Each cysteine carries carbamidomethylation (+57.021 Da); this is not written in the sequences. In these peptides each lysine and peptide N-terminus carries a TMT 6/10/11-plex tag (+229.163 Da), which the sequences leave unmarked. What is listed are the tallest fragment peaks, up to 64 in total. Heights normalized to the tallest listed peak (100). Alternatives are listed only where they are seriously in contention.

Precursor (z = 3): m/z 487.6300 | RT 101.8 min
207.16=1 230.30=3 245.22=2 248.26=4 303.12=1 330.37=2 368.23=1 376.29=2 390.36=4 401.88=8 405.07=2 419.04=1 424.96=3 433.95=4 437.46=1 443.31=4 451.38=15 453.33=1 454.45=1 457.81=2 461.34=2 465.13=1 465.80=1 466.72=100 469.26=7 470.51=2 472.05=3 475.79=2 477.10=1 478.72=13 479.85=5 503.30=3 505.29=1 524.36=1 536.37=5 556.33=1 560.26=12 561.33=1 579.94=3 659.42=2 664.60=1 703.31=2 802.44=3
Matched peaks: 503.30 (y4); 560.26 (y5 +G); 659.42 (y6 +V); 330.37 (y6++); 703.31 (b4); 802.44 (b5 +V); 401.88 (b5++); 451.38 (b6++ +V); 536.37 (b8++ +GL); 579.94 (b9++ +S); 561.33 (y5 isotope)
Top hit: NLVFVVGLSQR
Estimated confidence: fairly high, 90%
Modifications: only the fixed ones; Formula: C64[13C]4H114N17[15N]O17; Matched intensity: 24%; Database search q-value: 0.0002; Protein: CCR4-NOT transcription complex subunit 4 (CNOT4, O95628); Protein positions: 109-119; Protein's organism: Homo sapiens; Neutral mass: 1459.868 Da

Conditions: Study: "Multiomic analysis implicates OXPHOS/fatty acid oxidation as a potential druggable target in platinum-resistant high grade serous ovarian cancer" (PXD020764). Sample from Homo sapiens. The sample: material: cells; health: high grade serous ovarian cancer; extract: acetyl-lysine peptide enrichment (acetylome); multiplexed conditions: cell line pairs (platinum-sensitive and resistant), carboplatin 8 h, 24 h or vehicle, plus bridge channel. Digest: trypsin. Acquisition details: instrument Orbitrap Fusion, fragmentation CID. Low-resolution MS/MS; allow 0.5 m/z on fragment masses.